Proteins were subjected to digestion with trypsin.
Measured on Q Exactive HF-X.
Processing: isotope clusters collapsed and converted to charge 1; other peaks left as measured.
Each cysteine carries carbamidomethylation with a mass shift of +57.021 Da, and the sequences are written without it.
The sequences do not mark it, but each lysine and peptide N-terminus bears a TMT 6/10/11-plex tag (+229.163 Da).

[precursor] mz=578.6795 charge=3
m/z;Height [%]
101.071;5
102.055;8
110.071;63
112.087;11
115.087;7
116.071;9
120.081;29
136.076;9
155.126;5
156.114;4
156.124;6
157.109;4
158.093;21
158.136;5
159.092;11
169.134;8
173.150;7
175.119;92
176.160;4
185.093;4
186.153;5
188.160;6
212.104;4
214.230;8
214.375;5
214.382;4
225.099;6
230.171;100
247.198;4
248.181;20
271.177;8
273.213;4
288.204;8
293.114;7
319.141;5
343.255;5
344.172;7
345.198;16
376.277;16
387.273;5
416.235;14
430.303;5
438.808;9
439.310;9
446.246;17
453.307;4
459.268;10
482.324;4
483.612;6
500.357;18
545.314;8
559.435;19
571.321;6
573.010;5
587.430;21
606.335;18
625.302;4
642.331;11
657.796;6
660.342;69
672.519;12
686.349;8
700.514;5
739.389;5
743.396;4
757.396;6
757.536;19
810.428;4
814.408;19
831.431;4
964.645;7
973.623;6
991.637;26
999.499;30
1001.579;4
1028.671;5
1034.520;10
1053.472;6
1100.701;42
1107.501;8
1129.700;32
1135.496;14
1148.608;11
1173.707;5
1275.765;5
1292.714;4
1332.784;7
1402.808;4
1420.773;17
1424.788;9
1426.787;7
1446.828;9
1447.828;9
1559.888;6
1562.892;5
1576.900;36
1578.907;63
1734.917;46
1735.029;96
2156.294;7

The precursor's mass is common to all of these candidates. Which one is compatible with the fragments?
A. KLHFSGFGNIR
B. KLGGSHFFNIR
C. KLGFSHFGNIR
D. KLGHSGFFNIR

Choose C, KLGFSHFGNIR. Series b and y, matched ions: 11 for A, 9 for B, 13 for C and 9 for D.

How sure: secure, 99%
Annotated peaks:
  230.171 intact tag
  175.119 y1
  110.071 imm H
  120.081 imm F
  991.637 b5
  158.093 y1-NH3
  587.430 b1
  757.536 b3
  559.435 a1
  606.335 y5
  672.519 a2
  112.087 imm R-NH3
  459.268 y4
  1034.520 y9
  1447.828 b9 isotope
  1446.828 b9
  271.177 y2-NH3
  288.204 y2
  1332.784 b8
  973.623 b5-H2O
  700.514 b2
  319.141 int(FGN)
  1275.765 b7
  573.010 prec-NH3+++
  743.396 y6
  157.109 y1-H2O